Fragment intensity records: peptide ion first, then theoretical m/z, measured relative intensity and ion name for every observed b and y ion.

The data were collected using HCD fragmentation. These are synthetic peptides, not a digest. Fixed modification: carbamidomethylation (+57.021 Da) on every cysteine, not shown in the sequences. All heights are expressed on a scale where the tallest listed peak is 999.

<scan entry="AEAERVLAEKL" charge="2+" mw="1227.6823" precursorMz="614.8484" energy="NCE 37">
<masses>132.102 201.087 260.197 272.124 328.672 385.214 389.239 460.277 514.809 549.301 557.268 656.336 769.420 828.530 840.457 957.573 969.500 1028.610 1097.595</masses>
<heights>50 260 310 30 20 30 30 40 20 30 150 150 440 20 519 20 999 140 80</heights>
<assignment>"y1" "b2" "y2" "b3" "b6 2+" "b7 2+" "y3" "y4" "y9 2+" "b10 2+" "b5" "b6" "b7" "y7" "b8" "y8" "b9" "y9" "b10"</assignment>
</scan>

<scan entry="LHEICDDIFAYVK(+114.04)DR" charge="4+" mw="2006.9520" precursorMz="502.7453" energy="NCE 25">
<masses>145.577 175.119 251.150 266.646 290.146 316.180 327.157 338.179 375.873 380.193 384.671 397.711 433.230 442.184 493.277 498.726 506.764 532.284 563.306 572.261 607.779 620.820 631.352 653.308 678.333 758.348 768.334 794.416 865.453 883.361 996.445 1012.521 1143.514 1214.551</masses>
<heights>20 70 120 30 150 110 60 140 40 250 90 330 260 290 470 70 829 739 150 40 30 80 669 150 110 60 100 739 420 999 220 190 30 30</heights>
<assignment>"y2 2+" "y1" "b2" "y3 2+" "y2" "y4 2+" "b5 2+" "y7 3+" "y8 3+" "b3" "b6 2+" "y5 2+" "y6 2+" "b7 2+" "b4" "b8 2+" "y7 2+" "y3" "y8 2+" "b9 2+" "b10 2+" "y9 2+" "y4" "b5" "y10 2+" "y11 2+" "b6" "y5" "y6" "b7" "b8" "y7" "b9" "b10"</assignment>
</scan>

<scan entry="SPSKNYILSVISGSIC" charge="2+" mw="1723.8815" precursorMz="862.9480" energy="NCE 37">
<masses>179.048 185.092 272.124 292.133 379.165 400.219 436.186 452.250 495.766 514.262 523.218 545.301 636.302 645.359 677.325 790.409 903.493 990.525 1089.594 1202.678</masses>
<heights>999 70 30 390 30 70 30 20 70 90 50 30 30 10 130 190 120 120 170 40</heights>
<assignment>"y1" "b2" "b3" "y2" "y3" "b4" "y4" "b8 2+" "b9 2+" "b5" "y5" "b10 2+" "y6" "b12 2+" "b6" "b7" "b8" "b9" "b10" "b11"</assignment>
</scan>

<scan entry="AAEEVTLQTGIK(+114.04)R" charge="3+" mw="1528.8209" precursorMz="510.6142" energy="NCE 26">
<masses>143.081 175.119 265.674 272.124 294.185 344.709 401.167 408.738 417.257 465.280 500.235 515.804 530.341 565.338 587.362 601.283 629.859 688.410 694.381 714.367 729.899 816.469 842.425 929.553 1030.600 1129.669</masses>
<heights>669 110 40 190 60 170 190 180 210 200 100 470 140 380 659 140 330 999 539 50 140 500 30 150 160 30</heights>
<assignment>"b2" "y1" "y3 2+" "b3" "y4 2+" "y5 2+" "b4" "y6 2+" "y2" "y7 2+" "b5" "y8 2+" "y3" "y9 2+" "y4" "b6" "y10 2+" "y5" "y11 2+" "b7" "y12 2+" "y6" "b8" "y7" "y8" "y9"</assignment>
</scan>

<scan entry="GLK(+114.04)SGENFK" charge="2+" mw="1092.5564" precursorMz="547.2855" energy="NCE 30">
<masses>147.113 171.113 294.181 408.224 413.251 462.233 500.283 518.775 537.267 594.288 681.320 686.347 800.390 923.458 947.458</masses>
<heights>80 80 80 80 430 639 40 220 30 260 999 20 20 340 20</heights>
<assignment>"y1" "b2" "y2" "y3" "b3" "y7 2+" "b4" "y8 2+" "y4" "y5" "y6" "b6" "b7" "y7" "b8"</assignment>
</scan>